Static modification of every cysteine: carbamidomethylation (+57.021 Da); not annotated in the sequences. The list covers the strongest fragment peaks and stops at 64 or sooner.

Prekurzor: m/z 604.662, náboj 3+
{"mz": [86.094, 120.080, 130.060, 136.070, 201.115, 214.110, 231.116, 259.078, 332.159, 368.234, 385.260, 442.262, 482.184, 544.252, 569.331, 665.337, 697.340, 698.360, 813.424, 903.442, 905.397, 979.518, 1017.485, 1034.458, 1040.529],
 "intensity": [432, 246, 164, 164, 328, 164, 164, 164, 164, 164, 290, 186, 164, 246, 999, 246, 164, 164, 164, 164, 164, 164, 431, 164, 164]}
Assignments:
- imm. L/I, 86.09
- imm. F, 120.08
- y3-NH3, 368.23
- y3, 385.26
- y5, 569.33
- b7, 903.44
- b8, 1017.49
Assignment: MPVFLWENILPSPLR
Confidence in the match: 90%
Close rivals: nothing close
Elemental formula: C87H134N20O20S
Theoretical neutral mass: 1810.9804 Da
Backbone bonds with an ion: 4 of 14
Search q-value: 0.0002
From protein: Isoform C of N-acetyllactosaminide beta-1,6-N-acetylglucosaminyl-transferase (GCNT2, Q8N0V5-3)
Taxon: Homo sapiens
Measured neutral mass: 1810.964 Da
Order not fixed by the main ion series: M1-E7, P11-S12, P13-R15

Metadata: organism=Homo sapiens. Sample details: strain: 585A1 induced pluripotent stem cell line; material: cells. Digestion: trypsin. The spectra were recorded on TripleTOF 5600.